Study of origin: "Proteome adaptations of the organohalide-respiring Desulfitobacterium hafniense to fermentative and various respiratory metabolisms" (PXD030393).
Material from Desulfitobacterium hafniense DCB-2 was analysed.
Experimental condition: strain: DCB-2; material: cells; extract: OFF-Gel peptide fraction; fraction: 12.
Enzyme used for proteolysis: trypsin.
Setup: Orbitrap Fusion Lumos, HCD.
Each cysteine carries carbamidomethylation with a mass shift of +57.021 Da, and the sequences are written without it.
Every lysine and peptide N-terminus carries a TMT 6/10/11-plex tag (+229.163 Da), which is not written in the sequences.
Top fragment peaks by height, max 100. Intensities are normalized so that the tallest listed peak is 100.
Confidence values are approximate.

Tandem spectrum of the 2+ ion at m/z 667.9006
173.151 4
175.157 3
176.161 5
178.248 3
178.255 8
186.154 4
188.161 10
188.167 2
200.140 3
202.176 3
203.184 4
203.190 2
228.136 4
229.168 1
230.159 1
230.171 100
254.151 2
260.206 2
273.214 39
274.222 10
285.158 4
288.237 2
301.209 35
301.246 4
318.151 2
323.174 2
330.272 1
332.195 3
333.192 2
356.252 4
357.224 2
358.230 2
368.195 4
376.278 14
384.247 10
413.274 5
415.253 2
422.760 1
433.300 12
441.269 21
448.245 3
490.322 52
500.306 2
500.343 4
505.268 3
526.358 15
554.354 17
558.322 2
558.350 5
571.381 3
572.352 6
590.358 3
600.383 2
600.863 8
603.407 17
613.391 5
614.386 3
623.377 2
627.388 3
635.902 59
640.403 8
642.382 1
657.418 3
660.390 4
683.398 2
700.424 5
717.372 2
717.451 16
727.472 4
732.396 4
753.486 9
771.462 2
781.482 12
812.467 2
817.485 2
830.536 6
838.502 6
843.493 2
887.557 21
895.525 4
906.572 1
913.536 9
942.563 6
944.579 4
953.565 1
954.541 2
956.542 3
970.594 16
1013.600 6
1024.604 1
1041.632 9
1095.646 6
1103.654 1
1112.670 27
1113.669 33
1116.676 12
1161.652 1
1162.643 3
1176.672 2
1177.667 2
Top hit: AM(ox)GLNIGGK - confident
Elemental formula: C52[13C]8H105N13[15N]2O16S; Calculated mass: 1333.7794 Da; Error: +5.5 ppm; Matched intensity: 59%; Bonds covered: 8 of 8; Source protein: Hut operon positive regulatory protein (Dhaf_3396, B8FPI2); Protein positions: 93-101; Protein's organism: Desulfitobacterium hafniense; Neutral mass: 1333.787 Da
Fragment annotation: 376.28 (y1), 433.30 (y2), 490.32 (y3), 603.41 (y4), 717.45 (y5), 830.54 (y6), 887.56 (y7), 301.21 (b1), 448.25 (b2), 505.27 (b3), 732.40 (b5), 700.42 (y5-NH3), 970.59 (y8-CH4SO), 384.25 (b2-CH4SO), 441.27 (b3-CH4SO), 554.35 (b4-CH4SO), 781.48 (b6-CH4SO), 838.50 (b7-CH4SO), 895.53 (b8-CH4SO), 273.21 (a1), 635.90 (precursor-CH4SO 2+), 228.14 (internal IGG), 285.16 (internal GLN), 318.15 (internal M(ox)GL), 230.17 (intact tag)